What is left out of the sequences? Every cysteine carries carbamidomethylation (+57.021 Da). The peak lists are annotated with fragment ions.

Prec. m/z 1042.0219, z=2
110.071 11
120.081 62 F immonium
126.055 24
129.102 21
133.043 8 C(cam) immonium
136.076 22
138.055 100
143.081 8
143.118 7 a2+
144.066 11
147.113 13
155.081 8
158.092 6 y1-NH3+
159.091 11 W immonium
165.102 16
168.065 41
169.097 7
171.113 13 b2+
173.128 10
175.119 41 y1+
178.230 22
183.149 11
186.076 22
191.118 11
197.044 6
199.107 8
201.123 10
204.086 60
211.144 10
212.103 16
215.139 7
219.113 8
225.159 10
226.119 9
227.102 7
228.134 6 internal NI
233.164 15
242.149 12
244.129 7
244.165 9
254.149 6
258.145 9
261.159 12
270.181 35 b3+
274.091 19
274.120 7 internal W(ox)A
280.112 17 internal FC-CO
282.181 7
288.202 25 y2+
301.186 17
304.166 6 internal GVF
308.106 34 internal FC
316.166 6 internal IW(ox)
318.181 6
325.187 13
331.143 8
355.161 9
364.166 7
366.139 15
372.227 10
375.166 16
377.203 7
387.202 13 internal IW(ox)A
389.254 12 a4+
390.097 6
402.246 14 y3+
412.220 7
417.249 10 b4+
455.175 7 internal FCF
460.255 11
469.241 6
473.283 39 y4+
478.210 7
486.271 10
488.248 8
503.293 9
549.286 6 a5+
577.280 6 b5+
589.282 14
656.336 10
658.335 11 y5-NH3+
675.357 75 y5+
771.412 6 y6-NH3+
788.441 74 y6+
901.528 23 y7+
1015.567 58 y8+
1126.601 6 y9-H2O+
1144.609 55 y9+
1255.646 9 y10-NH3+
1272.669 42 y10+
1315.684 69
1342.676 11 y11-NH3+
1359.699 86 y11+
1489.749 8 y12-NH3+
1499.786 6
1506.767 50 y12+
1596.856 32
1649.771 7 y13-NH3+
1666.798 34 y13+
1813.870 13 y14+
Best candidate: LGVFCFSQENIIW(ox)ANLR
How sure: fairly confident
Other possibilities: none found
Modifications: oxidation on W13
Error: -3.1 ppm
Matched intensity: 51%
Backbone bonds with an ion: 15 of 16
Precursor neutral mass: 2082.029 Da
Order not fixed by the main ion series: L1-G2

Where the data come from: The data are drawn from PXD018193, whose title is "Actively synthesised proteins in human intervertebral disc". The sample derives from Homo sapiens. Cleaved with trypsin. The instrument was Orbitrap Fusion Lumos, and the fragmentation method was HCD.